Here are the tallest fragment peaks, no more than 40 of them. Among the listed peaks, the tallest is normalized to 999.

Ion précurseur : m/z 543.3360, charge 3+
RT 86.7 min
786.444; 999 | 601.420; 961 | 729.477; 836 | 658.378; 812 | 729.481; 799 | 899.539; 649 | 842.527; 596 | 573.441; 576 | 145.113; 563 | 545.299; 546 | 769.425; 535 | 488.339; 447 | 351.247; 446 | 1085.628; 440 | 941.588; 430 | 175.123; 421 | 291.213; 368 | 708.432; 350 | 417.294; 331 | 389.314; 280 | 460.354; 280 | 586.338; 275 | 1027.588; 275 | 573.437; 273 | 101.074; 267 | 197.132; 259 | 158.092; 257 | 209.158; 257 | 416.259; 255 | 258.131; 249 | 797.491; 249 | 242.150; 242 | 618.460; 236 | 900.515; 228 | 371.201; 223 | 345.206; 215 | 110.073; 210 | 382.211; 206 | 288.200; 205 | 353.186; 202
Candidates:
- [+144.1021]-K[+144.1021]ALQIQLEQLR - secure
Mods: an iTRAQ 4-plex tag on the N-terminus and an iTRAQ 4-plex tag on K1; Chemical formula: C67[13C]6H130N20[15N]2O19; Explained intensity: 50%; Backbone bonds with an ion: 9 of 10; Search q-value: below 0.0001; Taxon: Acidithiobacillus ferrooxidans; Precursor neutral mass: 1626.986 Da
Annotated peaks: 158.09: y1-NH3, 209.16: b1^2, 242.15: int LQ, 288.20: y2, 389.31: a1, 416.26: y3, 460.35: a2, 488.34: b2, 545.30: y4, 573.44: a3, 601.42: b3, 658.38: y5, 729.48: b4, 769.43: y6-NH3, 786.44: y6, 899.54: y7, 1027.59: y8

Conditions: The sample is from Acidithiobacillus ferrooxidans ATCC 53993. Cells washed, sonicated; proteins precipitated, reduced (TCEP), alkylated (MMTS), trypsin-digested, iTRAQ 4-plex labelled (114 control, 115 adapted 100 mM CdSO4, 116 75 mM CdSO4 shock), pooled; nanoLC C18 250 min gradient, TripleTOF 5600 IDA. Proteins were subjected to digestion with trypsin. Measurements were performed with TripleTOF 5600 as the instrument.